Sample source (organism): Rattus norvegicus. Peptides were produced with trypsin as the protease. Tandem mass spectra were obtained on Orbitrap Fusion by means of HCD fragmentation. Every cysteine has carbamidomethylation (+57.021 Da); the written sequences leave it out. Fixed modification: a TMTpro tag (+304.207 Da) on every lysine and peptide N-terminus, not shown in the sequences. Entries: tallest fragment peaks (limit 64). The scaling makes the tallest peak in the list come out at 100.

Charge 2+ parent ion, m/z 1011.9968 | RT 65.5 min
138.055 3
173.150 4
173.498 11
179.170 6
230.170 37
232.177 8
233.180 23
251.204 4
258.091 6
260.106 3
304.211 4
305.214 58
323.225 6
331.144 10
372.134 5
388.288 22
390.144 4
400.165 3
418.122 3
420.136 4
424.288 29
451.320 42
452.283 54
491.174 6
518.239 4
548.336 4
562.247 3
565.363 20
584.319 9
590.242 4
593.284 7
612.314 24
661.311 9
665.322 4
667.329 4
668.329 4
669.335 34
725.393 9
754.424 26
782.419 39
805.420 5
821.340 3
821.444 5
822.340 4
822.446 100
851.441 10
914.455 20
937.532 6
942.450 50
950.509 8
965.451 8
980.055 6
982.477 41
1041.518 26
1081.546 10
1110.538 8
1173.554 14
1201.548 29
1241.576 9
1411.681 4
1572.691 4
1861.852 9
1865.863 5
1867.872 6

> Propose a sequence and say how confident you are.
FCGLCVCPCNK
Reliability: secure, 99%
Not ruled out: -

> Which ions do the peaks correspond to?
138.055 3 ?
173.150 4 ?
173.498 11 ?
179.170 6 ?
230.170 37 ?
232.177 8 ?
233.180 23 ?
251.204 4 ?
258.091 6 internal-CP
260.106 3 internal-CV
304.211 4 ?
305.214 58 cleaved tag
323.225 6 ?
331.144 10 internal-CGL
372.134 5 internal-PCN
388.288 22 ?
390.144 4 ?
400.165 3 ?
418.122 3 internal-CPC
420.136 4 internal-CVC
424.288 29 a1
451.320 42 y1
452.283 54 b1
491.174 6 internal-CGLC
518.239 4 ?
548.336 4 y2-17
562.247 3 ?
565.363 20 y2
584.319 9 a2
590.242 4 ?
593.284 7 ?
612.314 24 b2
661.311 9 ?
665.322 4 ?
667.329 4 ?
668.329 4 ?
669.335 34 b3
725.393 9 y3
754.424 26 a4
782.419 39 b4
805.420 5 y4-17
821.340 3 ?
821.444 5 ?
822.340 4 ?
822.446 100 y4
851.441 10 ?
914.455 20 a5
937.532 6 ?
942.450 50 b5
950.509 8 ?
965.451 8 y5-17
980.055 6 ?
982.477 41 y5
1041.518 26 b6
1081.546 10 y6
1110.538 8 ?
1173.554 14 a7
1201.548 29 b7
1241.576 9 y7
1411.681 4 y9
1572.691 4 ?
1861.852 9 ?
1865.863 5 ?
1867.872 6 ?